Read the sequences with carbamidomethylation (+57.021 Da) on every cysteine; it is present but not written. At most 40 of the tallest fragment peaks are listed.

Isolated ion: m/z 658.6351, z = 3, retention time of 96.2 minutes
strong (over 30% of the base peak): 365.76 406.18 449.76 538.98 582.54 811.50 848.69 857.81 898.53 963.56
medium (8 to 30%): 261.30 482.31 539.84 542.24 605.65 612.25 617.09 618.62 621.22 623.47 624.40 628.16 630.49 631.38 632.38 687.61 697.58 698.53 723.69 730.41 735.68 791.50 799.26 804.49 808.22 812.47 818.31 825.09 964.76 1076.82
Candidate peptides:
1. LFVDSCVAALSPDGDSSPH (confidence 0.90)
Precursor mass error: -0.1 ppm
Intensity explained: 51%
Cleavages seen: 6 of 18
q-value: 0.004
From protein: Zona pellucida sperm-binding protein 3 (ZP3, P79762)
Residues: 224-242
Species: Gallus gallus
Precursor neutral mass: 1972.883 Da
Order taken from the database: L1-F2, D4-A9, P12-S16, S17-H19
Interpreted peaks: 811.50 (y8), 898.53 (y9), 449.76 (y9++), 808.22 (y16++), 857.81 (y17++), 261.30 (b2), 963.56 (b9), 482.31 (b9++), 1076.82 (b10), 538.98 (b10++), 582.54 (b11++), 818.31 (b16++), 848.69 (y17-H2O++), 542.24 (y5 or y11++), 812.47 (y8 iso1)

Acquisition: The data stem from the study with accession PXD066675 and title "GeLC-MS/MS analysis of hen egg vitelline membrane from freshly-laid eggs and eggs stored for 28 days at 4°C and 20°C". Species of origin: Gallus gallus. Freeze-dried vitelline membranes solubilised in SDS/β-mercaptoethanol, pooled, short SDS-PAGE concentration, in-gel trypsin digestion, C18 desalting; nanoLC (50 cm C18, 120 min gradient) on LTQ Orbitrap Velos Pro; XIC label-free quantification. Sample details: strain: Lohmann Tradition laying hens; material: egg vitelline membrane; time: 28 days storage; treatment: storage at 20 °C. Protease used: trypsin. For these measurements the instrument was LTQ Orbitrap Velos. Low-resolution MS/MS; allow 0.5 m/z on fragment masses.